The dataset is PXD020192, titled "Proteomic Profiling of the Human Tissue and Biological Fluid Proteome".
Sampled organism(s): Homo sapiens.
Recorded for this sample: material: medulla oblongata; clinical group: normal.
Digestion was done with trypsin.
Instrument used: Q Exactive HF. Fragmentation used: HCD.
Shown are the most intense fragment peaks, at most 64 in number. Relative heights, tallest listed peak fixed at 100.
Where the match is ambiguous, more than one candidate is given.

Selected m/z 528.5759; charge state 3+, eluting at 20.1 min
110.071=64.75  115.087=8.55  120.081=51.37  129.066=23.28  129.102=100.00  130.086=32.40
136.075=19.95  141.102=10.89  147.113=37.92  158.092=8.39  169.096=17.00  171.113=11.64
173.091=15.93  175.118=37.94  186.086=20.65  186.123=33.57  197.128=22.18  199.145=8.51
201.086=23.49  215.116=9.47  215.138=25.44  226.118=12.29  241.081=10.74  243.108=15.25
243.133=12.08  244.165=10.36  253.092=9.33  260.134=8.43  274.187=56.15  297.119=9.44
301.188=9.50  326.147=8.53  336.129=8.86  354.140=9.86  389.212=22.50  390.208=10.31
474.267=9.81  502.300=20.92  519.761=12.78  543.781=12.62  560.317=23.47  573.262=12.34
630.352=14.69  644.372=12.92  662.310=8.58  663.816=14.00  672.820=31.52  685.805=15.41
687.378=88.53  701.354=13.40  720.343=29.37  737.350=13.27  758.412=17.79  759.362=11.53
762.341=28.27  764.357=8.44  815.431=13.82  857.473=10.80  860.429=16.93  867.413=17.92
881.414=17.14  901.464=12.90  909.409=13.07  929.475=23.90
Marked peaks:
  110.07 imm H
  120.08 imm F
  175.12 y1
  186.12 a2
  720.34 y6
  560.32 y5
  867.41 y7
  685.81 y11^2+
  390.21 y3
  158.09 y1-NH3
Match: NVHDNHFC[Carbamidomethyl]AVNTR
Certainty: 99%
Mods: carbamidomethylation on C8 | Intensity explained: 22% | Backbone bonds with an ion: 6 of 12 | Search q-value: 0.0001 | Species: Homo sapiens | Observed mass: 1582.706 Da | Residues the ladder does not order: N1-V2, H3-H6, A9-V10, N11-T12
Further peaks fit a co-eluting peptide: GAGGQGQLDVR (2+, m/z 529.27): b2 129.07, b3 186.09, b4 243.11, y2 274.19, y3 389.21, y4 502.30, y5 630.35, y6 687.38, y7 815.43, y9 929.48